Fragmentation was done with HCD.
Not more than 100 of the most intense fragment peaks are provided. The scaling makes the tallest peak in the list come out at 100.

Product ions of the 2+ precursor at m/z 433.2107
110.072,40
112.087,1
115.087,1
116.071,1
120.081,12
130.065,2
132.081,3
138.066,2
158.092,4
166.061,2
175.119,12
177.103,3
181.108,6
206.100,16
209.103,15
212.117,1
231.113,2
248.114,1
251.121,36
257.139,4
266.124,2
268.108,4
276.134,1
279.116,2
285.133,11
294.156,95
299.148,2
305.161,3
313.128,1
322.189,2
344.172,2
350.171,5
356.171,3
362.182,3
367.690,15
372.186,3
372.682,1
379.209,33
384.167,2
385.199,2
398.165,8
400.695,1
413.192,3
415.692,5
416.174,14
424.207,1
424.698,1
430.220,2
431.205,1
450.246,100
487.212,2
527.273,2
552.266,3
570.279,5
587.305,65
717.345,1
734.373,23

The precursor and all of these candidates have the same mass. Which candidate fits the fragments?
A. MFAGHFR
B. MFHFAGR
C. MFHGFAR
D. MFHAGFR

D. For the b and y ions, the match counts are 7 for A, 8 for B, 8 for C and 11 for D.

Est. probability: 0.99
Matched peaks: 110.072 immonium H; 112.087 immonium R-17; 120.081 immonium F; 158.092 y1-17; 175.119 y1; 181.108 int. HA-28; 209.103 int. HA; 251.121 a2; 257.139 int. FH-28; 266.124 int. HAG; 276.134 int. AGF; 279.116 b2; 285.133 int. FH; 294.156 y5^2; 305.161 y2-17; 322.189 y2; 356.171 int. FHA; 362.182 y3-17; 367.690 y6^2; 379.209 y3; 398.165 b3-18; 413.192 int. FHAG; 416.174 b3; 424.207 precursor-18^2; 424.698 precursor-17^2; 450.246 y4; 487.212 b4; 570.279 y5-17; 587.305 y5; 717.345 y6-17; 734.373 y6